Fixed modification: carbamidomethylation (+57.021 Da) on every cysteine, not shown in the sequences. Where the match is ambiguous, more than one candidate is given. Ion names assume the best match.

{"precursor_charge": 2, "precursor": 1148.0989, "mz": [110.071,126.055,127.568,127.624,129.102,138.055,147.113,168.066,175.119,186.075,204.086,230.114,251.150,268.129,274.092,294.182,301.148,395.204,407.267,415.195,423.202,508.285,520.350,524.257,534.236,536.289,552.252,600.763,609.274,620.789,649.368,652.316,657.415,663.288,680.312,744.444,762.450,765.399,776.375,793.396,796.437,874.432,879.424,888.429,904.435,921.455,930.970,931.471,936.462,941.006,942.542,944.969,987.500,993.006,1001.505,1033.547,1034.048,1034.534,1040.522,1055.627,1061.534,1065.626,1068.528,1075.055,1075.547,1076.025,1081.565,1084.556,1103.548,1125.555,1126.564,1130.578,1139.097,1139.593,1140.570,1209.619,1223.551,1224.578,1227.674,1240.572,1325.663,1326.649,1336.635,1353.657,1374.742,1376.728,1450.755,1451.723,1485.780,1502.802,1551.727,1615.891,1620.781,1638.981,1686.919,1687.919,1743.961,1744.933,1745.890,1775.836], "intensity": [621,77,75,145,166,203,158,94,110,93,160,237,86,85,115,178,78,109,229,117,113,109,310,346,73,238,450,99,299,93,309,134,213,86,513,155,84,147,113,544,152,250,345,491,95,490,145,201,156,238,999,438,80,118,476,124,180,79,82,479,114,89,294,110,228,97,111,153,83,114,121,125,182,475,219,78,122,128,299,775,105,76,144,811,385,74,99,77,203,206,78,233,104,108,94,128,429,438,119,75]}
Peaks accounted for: 147.113 y1 +K, 294.182 y2 +F, 407.267 y3 +L, 520.350 y4 +L, 657.415 y5 +H, 744.444 y6 +S, 942.542 y8 +PT, 1055.627 y9 +I, 1227.674 y11 +GD, 1374.742 y12 +F, 1502.802 y13 +Q, 1615.891 y14 +L, 1686.919 y15 +A, 941.006 y17^2 +HG, 1033.547 y19^2 +AN, 230.114 b2 +TQ, 301.148 b3 +A, 415.195 b4 +N, 552.252 b5 +H, 609.274 b6 +G, 680.312 b7 +A, 793.396 b8 +L, 921.455 b9 +Q, 1068.528 b10 +F, 1125.555 b11 +G, 1240.572 b12 +D, 620.789 b12^2, 1353.657 b13 +I, 776.375 b15^2 +PT, 1775.836 b17 +SH, 888.429 b17^2, 944.969 b18^2 +L, 1001.505 b19^2 +L, 1075.055 b20^2 +F, 129.102 y1-H2O, 1485.780 y13-NH3, 663.288 b7-NH3, 904.435 b9-NH3, 1223.551 b12-NH3, 1336.635 b13-NH3, 1620.781 b16-H2O, 879.424 b17-H2O^2, 936.462 b18-NH3^2, 993.006 b19-NH3^2, 524.257 a5, 652.316 a7, 765.399 a8, 1040.522 a10, 1325.663 a13, 1139.097 parent-H2O^2, 1139.593 parent-NH3^2, 251.150 int(HL), 423.202 int(PTSH), 649.368 int(PTSHLL), 110.071 H immonium, 1034.048 y19^2+i, 1126.564 b11+i, 1687.919 y15+i
Peptide call: TQANHGALQFGDIPTSHLLFK
Probability: 99%
Share of listed intensity explained: 73%; Cleavages seen: 18 of 20; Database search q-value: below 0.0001; Protein: Laminin subunit alpha-3 (LAMA3, Q16787); Protein's organism: Homo sapiens; Order not fixed by the main ion series: T1-Q2, P14-T15

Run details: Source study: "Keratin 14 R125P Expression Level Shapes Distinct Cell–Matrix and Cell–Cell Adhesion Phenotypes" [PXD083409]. The sample originates from Homo sapiens. Sample details: material: integrin adhesion complexes from keratinocytes; time: 72 h culture; extract: DTBP-crosslinked integrin adhesion complex isolation, in-gel trypsin digestion. Cleavage enzyme: trypsin. Instrument | Q Exactive HF.